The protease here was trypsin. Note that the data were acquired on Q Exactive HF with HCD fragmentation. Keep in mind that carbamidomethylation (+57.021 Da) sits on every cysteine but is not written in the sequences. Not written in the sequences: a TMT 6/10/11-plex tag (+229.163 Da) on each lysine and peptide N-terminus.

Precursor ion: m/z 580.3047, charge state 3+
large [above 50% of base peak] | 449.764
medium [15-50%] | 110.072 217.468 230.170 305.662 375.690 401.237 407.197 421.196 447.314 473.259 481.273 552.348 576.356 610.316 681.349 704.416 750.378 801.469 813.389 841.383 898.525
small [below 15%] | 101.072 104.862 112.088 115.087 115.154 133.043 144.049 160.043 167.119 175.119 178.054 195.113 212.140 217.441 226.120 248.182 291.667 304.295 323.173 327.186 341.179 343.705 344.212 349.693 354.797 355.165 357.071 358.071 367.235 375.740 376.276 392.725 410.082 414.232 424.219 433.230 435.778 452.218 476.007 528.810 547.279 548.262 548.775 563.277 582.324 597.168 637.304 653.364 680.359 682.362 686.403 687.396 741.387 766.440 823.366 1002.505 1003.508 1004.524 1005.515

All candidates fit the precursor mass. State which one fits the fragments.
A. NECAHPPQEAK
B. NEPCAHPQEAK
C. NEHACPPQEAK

C
Matched b and y ions by option: 12 for A, 8 for B and 16 for C.

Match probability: 99%
Fragment ions: 376.276 [y1]; 447.314 [y2]; 576.356 [y3]; 704.416 [y4]; 801.469 [y5]; 401.237 [y5^2]; 898.525 [y6]; 449.764 [y6^2]; 344.212 [b1]; 473.259 [b2]; 610.316 [b3]; 305.662 [b3^2]; 681.349 [b4]; 341.179 [b4^2]; 841.383 [b5]; 421.196 [b5^2]; 686.403 [y4-H2O]; 687.396 [y4-NH3]; 343.705 [y4-H2O^2]; 392.725 [y5-NH3^2]; 823.366 [b5-H2O]; 582.324 [a3]; 813.389 [a5]; 167.119 [internal PP-CO]; 195.113 [internal PP]; 226.120 [internal PQ]; 323.173 [internal PPQ]; 452.218 [internal PPQE]; 101.072 [imm(Q)]; 110.072 [imm(H)]; 133.043 [imm(C(cam))]; 230.170 [whole tag]